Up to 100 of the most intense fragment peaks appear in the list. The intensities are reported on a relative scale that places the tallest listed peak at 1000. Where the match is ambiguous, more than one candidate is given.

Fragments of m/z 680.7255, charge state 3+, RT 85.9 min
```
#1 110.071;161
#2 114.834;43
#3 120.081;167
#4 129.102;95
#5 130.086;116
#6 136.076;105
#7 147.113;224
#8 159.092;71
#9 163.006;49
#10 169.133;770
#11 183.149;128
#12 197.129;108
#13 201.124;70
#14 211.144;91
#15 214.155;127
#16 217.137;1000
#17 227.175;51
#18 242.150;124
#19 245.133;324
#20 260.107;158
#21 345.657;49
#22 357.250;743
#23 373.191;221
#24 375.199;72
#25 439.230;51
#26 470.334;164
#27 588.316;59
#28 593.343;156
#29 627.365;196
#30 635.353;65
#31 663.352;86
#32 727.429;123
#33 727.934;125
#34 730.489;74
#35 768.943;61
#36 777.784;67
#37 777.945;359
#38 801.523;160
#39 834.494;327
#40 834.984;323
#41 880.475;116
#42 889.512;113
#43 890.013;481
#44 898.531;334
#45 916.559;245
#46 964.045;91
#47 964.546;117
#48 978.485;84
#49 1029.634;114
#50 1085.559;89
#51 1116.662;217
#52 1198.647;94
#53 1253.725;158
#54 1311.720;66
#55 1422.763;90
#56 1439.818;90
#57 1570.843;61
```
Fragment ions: 147.113 = y1 +K, 357.250 = y3 +PI, 470.334 = y4 +L, 730.489 = y6 +FL, 801.523 = y7 +A, 916.559 = y8 +N[Deamidated], 1029.634 = y9 +L, 1116.662 = y10 +S, 1253.725 = y11 +H, 627.365 = y11(2+), 727.429 = y13(2+) +SL, 777.945 = y14(2+) +T, 834.494 = y15(2+) +I, 898.531 = y16(2+) +Q, 964.045 = y17(2+) +M, 245.133 = b2 +LM, 373.191 = b3 +Q, 1570.843 = b14, 129.102 = y1-H2O, 130.086 = y1-NH3, 768.943 = y14-H2O(2+), 889.512 = y16-H2O(2+), 890.013 = y16-NH3(2+), 217.137 = a2, 183.149 = internal LP-CO, 201.124 = internal SL, 211.144 = internal LP, 214.155 = internal QI-CO, 227.175 = internal LL, 242.150 = internal QI, 260.107 = internal MQ, 439.230 = internal TSLH, 110.071 = Imm-H, 120.081 = Imm-F, 727.934 = y13(2+) iso1, 964.546 = y17(2+) iso1
Sequences that fit:
#1 LMQITSLHSLN[Deamidated]AFLLPIK - secure, 99%
Chemical formula: C95H158N22O25S
Calculated monoisotopic mass: 2039.1489 Da
Mass error: +2.8 ppm
Explained intensity: 74%
Bond coverage: 14 of 17
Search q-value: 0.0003
Taxon: Mus musculus
Measured neutral mass: 2039.155 Da
Order not shown by the fragments: S6-L7, F13-L14, P16-I17

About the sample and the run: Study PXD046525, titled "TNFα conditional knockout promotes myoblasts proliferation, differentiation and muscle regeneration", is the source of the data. Origin (species): Mus musculus. Recorded for this sample: material: primary myoblasts; genotype: floxed control (Tnf flox); time: 2 days differentiation; extract: cytoplasmic protein fraction. Digest: trypsin. MS2 spectra: HCD, acquired on Orbitrap Exploris 480.